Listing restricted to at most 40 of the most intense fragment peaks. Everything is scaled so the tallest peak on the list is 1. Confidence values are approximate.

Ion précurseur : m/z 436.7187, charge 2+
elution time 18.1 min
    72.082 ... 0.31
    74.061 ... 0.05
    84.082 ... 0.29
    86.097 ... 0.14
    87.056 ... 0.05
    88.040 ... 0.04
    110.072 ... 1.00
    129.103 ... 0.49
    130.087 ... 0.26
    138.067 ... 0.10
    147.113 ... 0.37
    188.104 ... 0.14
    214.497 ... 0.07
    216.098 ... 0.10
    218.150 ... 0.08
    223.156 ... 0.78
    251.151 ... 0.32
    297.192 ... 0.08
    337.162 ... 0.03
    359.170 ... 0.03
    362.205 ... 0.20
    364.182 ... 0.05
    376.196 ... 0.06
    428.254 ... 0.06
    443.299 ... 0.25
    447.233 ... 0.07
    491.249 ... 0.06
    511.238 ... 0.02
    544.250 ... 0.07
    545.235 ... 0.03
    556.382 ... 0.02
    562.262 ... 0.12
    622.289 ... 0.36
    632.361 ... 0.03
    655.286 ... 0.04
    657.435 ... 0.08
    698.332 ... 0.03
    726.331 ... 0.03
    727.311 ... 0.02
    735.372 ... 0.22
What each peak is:
147.11	y1 +K
218.15	y2 +A
362.21	y4 +SG
491.25	y5 +E
622.29	y6 +M
735.37	y7 +I
251.15	b2 +HI
511.24	b4 +ME
655.29	b6 +SG
726.33	b7 +A
129.10	y1-H2O
130.09	y1-NH3
364.18	b3-H2O
223.16	a2
698.33	a7
216.10	SGA internal
84.08	immonium K-NH3
86.10	immonium L/I
110.07	immonium H
Suggested sequence: HIMESGAK (prob. 99%)
Modified residues: none; Monoisotopic mass: 871.4222 Da; Matched intensity: 74%; Neutral mass: 871.423 Da; Order taken from the database: S5-G6

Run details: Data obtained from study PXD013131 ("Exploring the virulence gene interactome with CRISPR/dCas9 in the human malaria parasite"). The sample was sourced from Plasmodium falciparum 3D7. Recorded for this sample: strain: 3D7. Cleaved with trypsin. Spectra were recorded on Q Exactive HF-X using HCD fragmentation.